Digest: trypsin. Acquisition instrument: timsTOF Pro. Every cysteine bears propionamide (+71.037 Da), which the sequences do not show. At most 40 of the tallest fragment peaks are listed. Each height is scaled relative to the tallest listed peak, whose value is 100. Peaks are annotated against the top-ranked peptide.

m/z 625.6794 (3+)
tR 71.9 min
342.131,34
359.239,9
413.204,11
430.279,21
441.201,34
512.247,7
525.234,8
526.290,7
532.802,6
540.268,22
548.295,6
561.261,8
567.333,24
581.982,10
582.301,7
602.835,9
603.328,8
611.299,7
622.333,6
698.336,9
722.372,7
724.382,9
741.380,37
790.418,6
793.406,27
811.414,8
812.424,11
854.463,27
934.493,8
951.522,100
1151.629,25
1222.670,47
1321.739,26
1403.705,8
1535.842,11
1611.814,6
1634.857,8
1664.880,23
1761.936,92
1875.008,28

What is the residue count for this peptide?
The peptide has 17 residues.

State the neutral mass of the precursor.
1874.016 Da = 3 × (m/z − 1.00728).

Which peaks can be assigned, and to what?
359.239 (y3+); 430.279 (y4+); 567.333 (y5+); 741.380 (y6+); 854.463 (y7+); 951.522 (y8+); 532.802 (y9++); 1151.629 (y10+); 1222.670 (y11+); 1321.739 (y12+); 1535.842 (y14+); 1664.880 (y15+); 1761.936 (y16+); 724.382 (b7+); 811.414 (b8+); 934.493 (y8-NH3+); 602.835 (y11-H2O++); 603.328 (y11-NH3++); 793.406 (b8-H2O+); 1875.008 (precursor+); 342.131 (internal-PED); 540.268 (internal-PEDVV); 611.299 (internal-PEDVVA)

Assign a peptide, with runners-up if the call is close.
1) IPEDVVASLPLCHAALR | 99%

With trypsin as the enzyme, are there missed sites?
Zero missed sites.